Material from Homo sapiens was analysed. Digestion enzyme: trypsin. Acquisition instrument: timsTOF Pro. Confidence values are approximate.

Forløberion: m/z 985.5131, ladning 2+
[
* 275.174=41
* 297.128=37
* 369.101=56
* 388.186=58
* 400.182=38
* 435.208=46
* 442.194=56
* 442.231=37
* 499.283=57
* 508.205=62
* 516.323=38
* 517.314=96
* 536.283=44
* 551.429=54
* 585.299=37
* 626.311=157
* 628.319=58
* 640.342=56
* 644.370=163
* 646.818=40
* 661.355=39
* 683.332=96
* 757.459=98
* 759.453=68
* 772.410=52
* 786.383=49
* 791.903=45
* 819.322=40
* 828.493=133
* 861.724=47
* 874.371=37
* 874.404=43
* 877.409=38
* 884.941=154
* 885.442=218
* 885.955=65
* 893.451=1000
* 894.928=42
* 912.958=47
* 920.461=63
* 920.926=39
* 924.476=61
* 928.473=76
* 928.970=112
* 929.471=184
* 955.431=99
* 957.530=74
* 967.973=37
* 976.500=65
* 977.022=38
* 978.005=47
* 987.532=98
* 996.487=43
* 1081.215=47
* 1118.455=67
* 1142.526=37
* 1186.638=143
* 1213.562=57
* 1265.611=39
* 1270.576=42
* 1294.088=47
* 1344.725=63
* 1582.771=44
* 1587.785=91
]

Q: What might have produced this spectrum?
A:
* IAPTDQGTQTEALQQLQK (prob. 99%)

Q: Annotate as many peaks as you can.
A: 275.174: y2, 516.323: y4, 644.370: y5, 757.459: y6, 828.493: y7, 957.530: y8, 1186.638: y10, 1344.725: y12, 1587.785: y14, 893.451: y16 2+, 928.970: y17 2+, 626.311: b6, 683.332: b7, 1142.526: b11, 1213.562: b12, 1582.771: b15, 499.283: y4-NH3, 884.941: y16-NH3 2+, 920.461: y17-NH3 2+, 976.500: prec-H2O 2+, 442.194: int(PTDQ), 442.231: int(EALQ), 885.442: y16-NH3 2+ isotope, 929.471: y17 2+ isotope

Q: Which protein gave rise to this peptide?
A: 55 kDa erythrocyte membrane protein (MPP1, Q00013), residues 400 to 417.